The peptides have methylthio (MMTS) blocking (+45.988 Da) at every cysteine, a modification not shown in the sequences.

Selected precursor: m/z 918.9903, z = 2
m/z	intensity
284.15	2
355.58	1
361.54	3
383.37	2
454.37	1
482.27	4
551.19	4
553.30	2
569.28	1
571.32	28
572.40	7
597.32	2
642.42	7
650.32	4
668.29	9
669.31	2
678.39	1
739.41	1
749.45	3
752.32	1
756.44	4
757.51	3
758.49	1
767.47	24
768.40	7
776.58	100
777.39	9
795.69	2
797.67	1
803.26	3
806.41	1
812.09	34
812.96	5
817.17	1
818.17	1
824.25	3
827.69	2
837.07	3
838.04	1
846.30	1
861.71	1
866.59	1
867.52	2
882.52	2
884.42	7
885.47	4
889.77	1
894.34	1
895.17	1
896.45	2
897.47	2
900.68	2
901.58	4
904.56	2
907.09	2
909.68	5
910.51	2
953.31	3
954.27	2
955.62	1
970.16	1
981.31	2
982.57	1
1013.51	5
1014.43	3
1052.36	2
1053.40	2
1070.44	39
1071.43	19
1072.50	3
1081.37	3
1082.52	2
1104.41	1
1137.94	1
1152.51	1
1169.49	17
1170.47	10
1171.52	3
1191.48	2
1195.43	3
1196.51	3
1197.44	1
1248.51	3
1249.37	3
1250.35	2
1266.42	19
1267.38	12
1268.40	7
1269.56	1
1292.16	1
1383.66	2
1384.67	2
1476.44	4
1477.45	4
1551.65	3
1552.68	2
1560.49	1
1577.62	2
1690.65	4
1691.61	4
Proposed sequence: DVAPADVVGEQNAPLTIK
Est. probability: 99%
Mods: none
Precursor mass error: +1.7 ppm
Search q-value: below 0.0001
Taxon: Bemisia tabaci
Neutral mass: 1835.966 Da
Stretches of unproven order: D1-V2, D6-V7, P14-I17
Fragment matches: {"y5": 571.32, "y6": 642.42, "y7": 756.44, "y8": 884.42, "y9": 1013.51, "y10": 1070.44, "y11": 1169.49, "y13": 1383.66, "y15": 1551.65, "y15(2+)": 776.58, "y16(2+)": 812.09, "b4": 383.37, "b7": 668.29, "b8": 767.47, "b9": 824.25, "b10": 953.31, "b11": 1081.37, "b12": 1195.43, "b13": 1266.42, "b17": 1690.65, "b6-H2O": 551.19, "b7-H2O": 650.32, "b8-H2O": 749.45, "b13-H2O": 1248.51, "b13-NH3": 1249.37, "y5 isotope": 572.40, "b7 isotope": 669.31, "y7 isotope": 757.51, "b8 isotope": 768.40, "y8 isotope": 885.47, "b10 isotope": 954.27, "y9 isotope": 1014.43, "y10 isotope": 1071.43, "b11 isotope": 1082.52, "y11 isotope": 1170.47, "b13-NH3 isotope": 1250.35, "b13 isotope": 1267.38, "y15 isotope": 1552.68, "b17 isotope": 1691.61}

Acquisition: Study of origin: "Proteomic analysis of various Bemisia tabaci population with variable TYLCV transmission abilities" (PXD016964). Organism(s): Bemisia tabaci. Digestion enzyme: trypsin. The mass spectrometer was LTQ Orbitrap Velos. Fragment m/z values are accurate only to about 0.5.